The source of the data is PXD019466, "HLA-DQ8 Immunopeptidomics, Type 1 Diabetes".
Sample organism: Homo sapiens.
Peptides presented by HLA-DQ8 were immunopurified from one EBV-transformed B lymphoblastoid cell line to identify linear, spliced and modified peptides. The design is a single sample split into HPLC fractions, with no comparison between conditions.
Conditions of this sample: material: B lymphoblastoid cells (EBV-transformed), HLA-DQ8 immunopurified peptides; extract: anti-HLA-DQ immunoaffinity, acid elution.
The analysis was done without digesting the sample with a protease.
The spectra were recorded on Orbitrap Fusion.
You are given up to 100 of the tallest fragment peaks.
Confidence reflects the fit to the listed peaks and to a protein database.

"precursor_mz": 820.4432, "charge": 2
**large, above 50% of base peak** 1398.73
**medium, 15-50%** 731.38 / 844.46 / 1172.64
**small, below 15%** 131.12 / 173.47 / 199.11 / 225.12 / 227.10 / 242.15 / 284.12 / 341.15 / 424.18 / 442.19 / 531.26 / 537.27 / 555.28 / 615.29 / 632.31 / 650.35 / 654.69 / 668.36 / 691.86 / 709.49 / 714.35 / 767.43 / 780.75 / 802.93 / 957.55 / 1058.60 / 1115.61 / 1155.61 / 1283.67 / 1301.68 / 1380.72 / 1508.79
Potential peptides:
#1 IQPEGGTIIVTQNRN, 99%
Modified residues: none
Formula: C69H118N22O24
Mass error: +1.8 ppm
Explained intensity: 90%
Taxon: Homo sapiens
Residues whose order the peaks leave open: I1-Q2, Q12-N15
Fragment ions: 199.11 is int. PE-CO, 225.12 is b2-NH3, 227.10 is int. PE, 242.15 is b2, 284.12 is int. PEG, 341.15 is int. PEGG, 442.19 is int. PEGGT, 531.26 is y4, 555.28 is int. PEGGTI, 615.29 is y5-NH3, 632.31 is y5, 714.35 is y6-NH3, 731.38 is y6, 844.46 is y7, 957.55 is y8, 1058.60 is y9, 1115.61 is y10, 1155.61 is y11-NH3, 1172.64 is y11, 1283.67 is y12-H2O, 1301.68 is y12, 1380.72 is y13-H2O, 1398.73 is y13, 1508.79 is y14-H2O